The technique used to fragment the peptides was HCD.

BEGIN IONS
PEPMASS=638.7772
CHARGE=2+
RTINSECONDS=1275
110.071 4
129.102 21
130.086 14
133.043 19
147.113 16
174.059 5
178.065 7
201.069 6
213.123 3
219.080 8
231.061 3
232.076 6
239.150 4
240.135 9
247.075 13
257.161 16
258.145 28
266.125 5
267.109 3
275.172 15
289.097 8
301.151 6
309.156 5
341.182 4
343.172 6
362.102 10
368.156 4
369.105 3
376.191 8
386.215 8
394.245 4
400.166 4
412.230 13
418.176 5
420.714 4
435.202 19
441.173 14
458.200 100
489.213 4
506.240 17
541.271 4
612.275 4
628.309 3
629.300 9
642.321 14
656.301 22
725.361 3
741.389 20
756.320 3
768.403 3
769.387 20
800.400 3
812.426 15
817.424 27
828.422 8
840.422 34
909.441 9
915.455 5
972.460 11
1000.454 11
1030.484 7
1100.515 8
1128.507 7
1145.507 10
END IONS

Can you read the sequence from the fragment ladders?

The precursor appears at m/z 638.7772 with charge 2+; its neutral mass is 1275.540 Da.

y series (read from the C-terminus; start 19.018, water plus a proton):
y1 147.113: +128.095 = K
y2 275.172: +128.059 = Q
y3 412.230: +137.058 = H
y4 541.271: +129.041 = E
y5 642.321: +101.050 = T
y6 741.389: +99.068 = V
y7 828.422: +87.033 = S
y8 915.455: +87.033 = S
y9 1030.484: +115.029 = D
y10 1145.507: +115.023 = D
Delta mass, final y ion to intact peptide (MH+): 131.04 = M

The b series is read from the N-terminus and starts from a proton (1.007):
b2 247.075: +246.068 = possibly D + M
b3 362.102: +115.027 = D

The peptide matched here is MDDSSVTEHQK; its mass is calculated as 1275.540 Da.

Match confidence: 99%
Marked peaks: 258.15 (y2-NH3), 129.10 (y1-H2O), 741.39 (y6), 147.11 (y1), 257.16 (y2-H2O), 275.17 (y2), 642.32 (y5), 130.09 (y1-NH3), 412.23 (y3), 247.08 (b2), 1145.51 (y10), 362.10 (b3), 219.08 (a2), 828.42 (y7), 1030.48 (y9), 915.46 (y8), 541.27 (y4), 368.16 (int(TEH)), 110.07 (imm. H)